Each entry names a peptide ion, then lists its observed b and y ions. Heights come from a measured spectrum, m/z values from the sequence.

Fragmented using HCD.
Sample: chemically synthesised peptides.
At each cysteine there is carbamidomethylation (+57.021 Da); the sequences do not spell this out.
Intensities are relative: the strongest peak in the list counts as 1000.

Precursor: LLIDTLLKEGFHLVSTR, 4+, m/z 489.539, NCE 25
576.993:1000 "y15 3+"; 614.688:330 "y16 3+";
227.175:141 "b2"; 539.298:123 "y14 3+";
808.444:77 "y14 2+"; 500.956:67 "y13 3+";
462.267:54 "y4"; 750.930:41 "y13 2+";
643.864:33 "y11 2+"; 575.351:33 "y5";
587.322:32 "y10 2+"; 700.406:23 "y12 2+";
288.179:19 "y5 2+"; 363.199:15 "y3";
458.754:14 "y8 2+"

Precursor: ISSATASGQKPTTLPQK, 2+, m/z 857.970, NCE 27
372.224:1000 "y3"; 1343.717:514 "b14";
784.456:327 "y7"; 757.912:308 "y15 2+";
1184.663:284 "y11"; 1097.631:183 "y10";
1255.700:182 "y12"; 801.428:168 "y16 2+";
912.551:117 "y8"; 678.878:97 "y13 2+";
931.484:95 "b10"; 803.389:87 "b9";
1356.748:86 "y13"; 1230.632:72 "b13";
531.277:71 "b6"; 628.354:64 "y12 2+";
714.396:61 "y14 2+"; 485.308:58 "y4";
147.113:40 "y1"; 1040.610:37 "y9";
1427.785:31 "y14"; 592.835:31 "y11 2+";
460.240:28 "b5"

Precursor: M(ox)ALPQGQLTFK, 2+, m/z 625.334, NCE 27
918.504:1000 "y8"; 332.164:566 "b3";
219.080:304 "b2"; 459.756:155 "y8 2+";
1031.588:71 "y9"; 516.298:66 "y9 2+";
693.393:53 "y6"; 821.452:23 "y7";
395.229:21 "y3"; 294.181:20 "y2";
508.313:18 "y4"; 1102.625:11 "y10";
147.113:11 "y1"; 855.439:5 "b8";
636.372:5 "y5"; 956.487:4 "b9";
742.355:3 "b7"; 429.217:2 "b4";
614.297:1 "b6"